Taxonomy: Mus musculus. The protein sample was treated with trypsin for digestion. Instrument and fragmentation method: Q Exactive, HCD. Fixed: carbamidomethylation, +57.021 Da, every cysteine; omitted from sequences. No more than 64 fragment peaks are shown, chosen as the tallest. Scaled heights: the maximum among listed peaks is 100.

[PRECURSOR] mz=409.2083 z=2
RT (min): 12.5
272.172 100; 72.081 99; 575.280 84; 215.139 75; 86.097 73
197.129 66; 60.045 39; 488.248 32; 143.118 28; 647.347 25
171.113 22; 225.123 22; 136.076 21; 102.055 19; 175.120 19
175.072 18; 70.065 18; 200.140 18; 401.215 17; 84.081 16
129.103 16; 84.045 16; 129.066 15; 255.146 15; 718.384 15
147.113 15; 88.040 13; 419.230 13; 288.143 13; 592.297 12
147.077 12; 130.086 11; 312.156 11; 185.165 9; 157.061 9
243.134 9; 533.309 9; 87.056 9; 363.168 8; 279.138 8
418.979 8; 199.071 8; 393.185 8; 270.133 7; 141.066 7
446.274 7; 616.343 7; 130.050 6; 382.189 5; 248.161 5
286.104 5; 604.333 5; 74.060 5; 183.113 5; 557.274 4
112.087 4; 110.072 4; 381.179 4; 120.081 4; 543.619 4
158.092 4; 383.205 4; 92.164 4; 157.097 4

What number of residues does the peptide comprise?
Number of residues: 7.

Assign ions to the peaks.
immonium S (60.05); immonium P (70.07); immonium E-H2O (84.05); immonium L/I (86.10); a1 (102.06); immonium R-NH3 (112.09); internal-SS-CO (147.08); internal-SS-H2O (157.06); y1-NH3 (158.09); internal-SS (175.07); y1 (175.12); a2 (215.14); b2-H2O (225.12); b2 (243.13); y2-NH3 (255.15); y2 (272.17); y5-H2O 2+ (279.14); y5 2+ (288.14); b3-H2O (312.16); y3-H2O (383.21); y3 (401.22); y4 (488.25); y5-H2O (557.27); y5 (575.28)

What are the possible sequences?
ELSSEPR, probability 99%

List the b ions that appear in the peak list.
b2.

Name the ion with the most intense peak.
The m/z 272.172 peak is y2, meaning the last 2 residues (PR), charge 1+.